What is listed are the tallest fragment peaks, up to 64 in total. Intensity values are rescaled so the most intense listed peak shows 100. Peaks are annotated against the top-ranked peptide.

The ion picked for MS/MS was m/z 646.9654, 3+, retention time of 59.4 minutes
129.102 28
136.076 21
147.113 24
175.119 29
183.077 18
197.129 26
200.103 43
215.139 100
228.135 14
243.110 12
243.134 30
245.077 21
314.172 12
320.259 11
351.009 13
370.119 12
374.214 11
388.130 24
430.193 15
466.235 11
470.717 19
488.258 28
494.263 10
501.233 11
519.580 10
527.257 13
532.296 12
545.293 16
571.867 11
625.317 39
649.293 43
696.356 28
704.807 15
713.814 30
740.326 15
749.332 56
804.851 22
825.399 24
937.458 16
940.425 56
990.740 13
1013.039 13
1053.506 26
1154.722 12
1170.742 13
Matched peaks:
m/z 175.119: y1 +R
m/z 374.214: y3 +QA
m/z 488.258: y4 +N
m/z 625.317: y5 +H
m/z 696.356: y6 +A
m/z 825.399: y7 +E
m/z 940.425: y8 +D
m/z 470.717: y8^2+
m/z 1053.506: y9 +L
m/z 527.257: y9^2+
m/z 649.293: y11^2+ +DE
m/z 713.814: y12^2+ +E
m/z 749.332: y13^2+ +A
m/z 243.134: b2 +EL
m/z 314.172: b3 +A
m/z 704.807: y12-H2O^2+
m/z 740.326: y13-H2O^2+
m/z 804.851: y14-NH3^2+
m/z 215.139: a2
m/z 200.103: int. AQ
m/z 243.110: int. NQ
m/z 245.077: int. ED
Assignment: ELAQAEDELDEAHNQAR
ID confidence: very high, 99%
Other candidates: none
Modified residues: none; Formula: C78H123N25O33; Precursor mass error: +1.5 ppm; Share of listed intensity explained: 66%; Cleavages seen: 13 of 16; Organism: Homo sapiens; Observed mass: 1937.874 Da; Order not fixed by the main ion series: E1-L2, D7-E8, Q15-A16

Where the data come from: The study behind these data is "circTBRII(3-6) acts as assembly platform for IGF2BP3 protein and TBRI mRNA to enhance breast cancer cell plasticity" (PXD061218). Sample species: Homo sapiens. Protease used: trypsin. The measurements used Orbitrap Exploris 480 as the mass spectrometer and HCD for fragmentation.